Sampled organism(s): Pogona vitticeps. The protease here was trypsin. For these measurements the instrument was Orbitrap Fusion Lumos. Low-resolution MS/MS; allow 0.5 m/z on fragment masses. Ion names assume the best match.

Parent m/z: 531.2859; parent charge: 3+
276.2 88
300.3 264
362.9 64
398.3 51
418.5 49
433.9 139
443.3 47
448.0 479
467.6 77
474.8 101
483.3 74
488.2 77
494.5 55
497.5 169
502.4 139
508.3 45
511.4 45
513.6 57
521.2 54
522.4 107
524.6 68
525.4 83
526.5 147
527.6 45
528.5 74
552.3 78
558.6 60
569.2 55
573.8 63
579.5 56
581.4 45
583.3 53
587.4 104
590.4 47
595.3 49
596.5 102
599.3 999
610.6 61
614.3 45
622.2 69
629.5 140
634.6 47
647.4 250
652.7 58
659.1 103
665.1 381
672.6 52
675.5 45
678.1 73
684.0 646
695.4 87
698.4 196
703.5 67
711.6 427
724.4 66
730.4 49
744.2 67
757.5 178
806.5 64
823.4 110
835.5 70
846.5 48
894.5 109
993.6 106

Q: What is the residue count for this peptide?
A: Length: 14 residues.

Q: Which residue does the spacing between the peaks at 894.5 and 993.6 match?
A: A difference of 99.1 is observed; it matches valine (V), residue mass 99.1.

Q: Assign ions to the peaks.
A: y2 +TR 276.2 | y4 +PE 502.4 | y5 +P 599.3 | y5^2 300.3 | y6 +V 698.4 | y7 +H 835.5 | y11^2 647.4 | y12^2 +K 711.6 | y12^3 474.8 | b7 757.5 | b8 +H 894.5 | b8^2 448.0 | b9 +V 993.6 | b9^2 497.5 | b12^2 +PPE 659.1 | y5-H2O 581.4 | b5-H2O 511.4 | prec-H2O^3 525.4

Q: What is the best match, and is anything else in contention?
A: AVKTEEVHVPPETR (confidence 99%)

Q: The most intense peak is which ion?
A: m/z: 599.3 | Ion: y5 | Description: the last 5 residues (PPETR), charge 1+

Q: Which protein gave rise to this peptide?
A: Titin (TTN, A0ABM5EUM0), residues 727 to 740.

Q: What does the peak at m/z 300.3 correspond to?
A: m/z: 300.3 | Ion: y5^2 | Description: the last 5 residues (PPETR), charge 2+